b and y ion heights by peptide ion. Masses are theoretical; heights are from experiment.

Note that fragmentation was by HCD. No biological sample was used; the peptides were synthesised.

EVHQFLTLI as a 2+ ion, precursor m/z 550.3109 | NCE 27
132.102 [75] "y1"
245.186 [73] "y2"
346.234 [6] "y3"
366.177 [13] "b3"
377.698 [4] "b6++"
428.222 [15] "b7++"
484.764 [4] "b8++"
494.236 [27] "b4"
641.304 [40] "b5"
754.388 [55] "b6"
855.436 [100] "b7"
968.520 [25] "b8"

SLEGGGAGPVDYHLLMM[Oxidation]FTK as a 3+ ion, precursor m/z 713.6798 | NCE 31
147.113 [14] "y1"
201.123 [100] "b2"
248.160 [23] "y2"
330.166 [12] "b3"
387.187 [2] "b4"
395.229 [14] "y3"
501.230 [3] "b6"
518.770 [6] "y8++"
542.264 [11] "y4"
600.301 [8] "y9++"
657.815 [9] "y10++"
673.305 [16] "y5"
707.349 [5] "y11++"
755.875 [31] "y12++"
784.386 [56] "y13++"
786.389 [18] "y6"
819.905 [12] "y14++"
848.415 [12] "y15++"
876.926 [16] "y16++"
899.473 [18] "y7"
905.437 [37] "y17++"
969.958 [19] "y18++"
1026.500 [3] "y19++"
1036.532 [13] "y8"
1199.595 [12] "y9"
1314.622 [10] "y10"
1413.691 [2] "y11"
1510.743 [6] "y12"
1567.765 [2] "y13"

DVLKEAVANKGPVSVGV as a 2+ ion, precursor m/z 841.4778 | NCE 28
175.108 [26] "y2"
215.103 [83] "b2"
274.176 [10] "y3"
328.187 [53] "b3"
361.208 [27] "y4"
456.282 [25] "b4"
557.329 [31] "y6"
563.317 [7] "b11++"
585.324 [71] "b5"
614.351 [54] "y7"
656.361 [80] "b6"
661.377 [24] "b13++"
677.888 [62] "y14++"
704.893 [33] "b14++"
734.430 [39] "y15++"
742.446 [42] "y8"
754.428 [79] "b15++"
755.430 [97] "b7"
782.938 [20] "b16++"
826.467 [45] "b8"
856.489 [51] "y9"
927.526 [100] "y10"
940.510 [24] "b9"
1026.594 [54] "y11"
1068.605 [22] "b10"
1097.631 [65] "y12"
1125.626 [21] "b11"
1226.674 [60] "y13"
1321.747 [17] "b13"
1354.769 [9] "y14"

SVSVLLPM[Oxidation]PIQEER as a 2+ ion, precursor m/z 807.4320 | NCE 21
175.119 [1] "y1"
187.108 [2] "b2"
274.140 [1] "b3"
373.208 [6] "b4"
486.292 [16] "b5"
508.247 [9] "y8++"
561.263 [2] "y4"
564.790 [5] "y9++"
599.376 [17] "b6"
621.332 [4] "y10++"
670.866 [1] "y11++"
714.382 [4] "y12++"
771.400 [6] "y6"
843.464 [2] "b8"
918.435 [2] "y7"
1015.488 [100] "y8"
1128.572 [18] "y9"
1241.656 [8] "y10"
1427.756 [1] "y12"

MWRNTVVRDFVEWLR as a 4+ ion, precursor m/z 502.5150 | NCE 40
175.119 [100] "y1"
288.203 [24] "y2"
474.282 [37] "y3"
563.978 [15] "y13+++"
579.795 [65] "b9++"
588.271 [4] "b4"
603.325 [30] "y4"
610.333 [30] "y9++"
626.004 [68] "y14+++"
653.330 [19] "b10++"
659.867 [9] "y10++"
702.393 [17] "y5"
702.864 [11] "b11++"
710.391 [5] "y11++"
767.412 [17] "y12++"
849.462 [6] "y6"
964.489 [6] "y7"

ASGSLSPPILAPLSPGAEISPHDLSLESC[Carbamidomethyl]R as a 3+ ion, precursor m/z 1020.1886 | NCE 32
159.076 [5] "b2"
175.119 [9] "y1"
216.098 [3] "b3"
303.130 [16] "b4"
335.150 [5] "y2"
416.214 [9] "b5"
422.182 [24] "y3"
503.246 [16] "b6"
551.224 [12] "y4"
558.759 [24] "y9++"
600.299 [7] "b7"
607.285 [47] "y10++"
650.801 [12] "y11++"
664.308 [10] "y5"
697.352 [2] "b8"
707.343 [9] "y12++"
751.340 [28] "y6"
807.383 [3] "y14++"
810.436 [12] "b9"
835.894 [5] "y15++"
864.424 [47] "y7"
884.420 [90] "y16++"
923.520 [10] "b10"
927.936 [43] "y17++"
979.451 [28] "y8"
984.478 [5] "y18++"
994.557 [9] "b11"
1033.005 [100] "y19++"
1068.523 [45] "y20++"
1116.510 [10] "y9"
1125.065 [9] "y21++"
1181.607 [3] "y22++"
1213.563 [72] "y10"
1230.134 [16] "y23++"
1278.660 [81] "y24++"
1300.595 [50] "y11"
1322.176 [3] "y25++"
1413.679 [16] "y12"
1542.722 [10] "y13"
1613.759 [3] "y14"
1670.780 [5] "y15"
1767.833 [40] "y16"
1854.865 [9] "y17"
1967.949 [3] "y18"

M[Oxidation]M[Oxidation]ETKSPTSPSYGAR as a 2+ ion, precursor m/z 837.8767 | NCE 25
175.119 [1] "y1"
295.078 [9] "b2"
303.178 [3] "y3"
424.121 [7] "b3"
525.168 [8] "b4"
650.326 [9] "y6"
653.263 [8] "b5"
690.841 [3] "y13++"
737.358 [5] "y7"
740.295 [13] "b6"
837.348 [100] "b7"
935.458 [32] "y9"
1022.490 [31] "y10"
1025.428 [4] "b9"
1150.585 [9] "y11"
1251.633 [8] "y12"
1380.675 [4] "y13"

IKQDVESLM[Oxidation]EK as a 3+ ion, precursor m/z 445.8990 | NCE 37
147.113 [38] "y1"
242.186 [36] "b2"
243.140 [36] "b4++"
268.641 [4] "y4++"
276.155 [49] "y2"
292.674 [1] "b5++"
312.157 [26] "y5++"
370.245 [22] "b3"
423.191 [100] "y3"
485.272 [70] "b4"
536.275 [32] "y4"
584.340 [11] "b5"
611.803 [2] "y10++"
623.307 [61] "y5"
752.349 [17] "y6"
800.415 [2] "b7"
851.418 [2] "y7"
966.445 [3] "y8"
1094.503 [1] "y9"

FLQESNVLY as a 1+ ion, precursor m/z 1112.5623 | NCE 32
261.160 [49] "b2"
295.165 [12] "y2"
389.218 [81] "b3"
518.261 [62] "b4"
605.293 [23] "b5"
719.336 [41] "b6"
818.404 [100] "b7"
931.488 [9] "b8"

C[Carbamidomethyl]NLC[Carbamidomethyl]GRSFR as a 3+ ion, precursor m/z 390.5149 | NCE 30
175.119 [27] "y1"
275.081 [10] "b2"
283.164 [1] "y4++"
311.675 [67] "y5++"
322.187 [5] "y2"
388.165 [4] "b3"
391.690 [93] "y6++"
409.219 [15] "y3"
448.232 [97] "y7++"
505.253 [100] "y8++"
622.342 [1] "y5"

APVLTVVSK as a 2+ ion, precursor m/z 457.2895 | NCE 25
147.113 [2] "y1"
169.097 [22] "b2"
234.145 [5] "y2"
268.166 [11] "b3"
333.213 [3] "y3"
373.245 [2] "y7++"
381.250 [4] "b4"
421.771 [100] "y8++"
432.282 [3] "y4"
533.329 [13] "y5"
646.413 [21] "y6"
745.482 [19] "y7"
842.535 [3] "y8"

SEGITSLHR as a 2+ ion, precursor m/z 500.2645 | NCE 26
175.119 [8] "y1"
217.082 [36] "b2"
274.103 [41] "b3"
307.174 [4] "y5++"
312.178 [9] "y2"
363.716 [3] "y6++"
387.187 [9] "b4"
392.227 [39] "y7++"
425.262 [6] "y3"
456.749 [8] "y8++"
488.235 [3] "b5"
512.294 [25] "y4"
613.342 [100] "y5"
726.426 [8] "y6"
783.447 [72] "y7"
825.410 [3] "b8"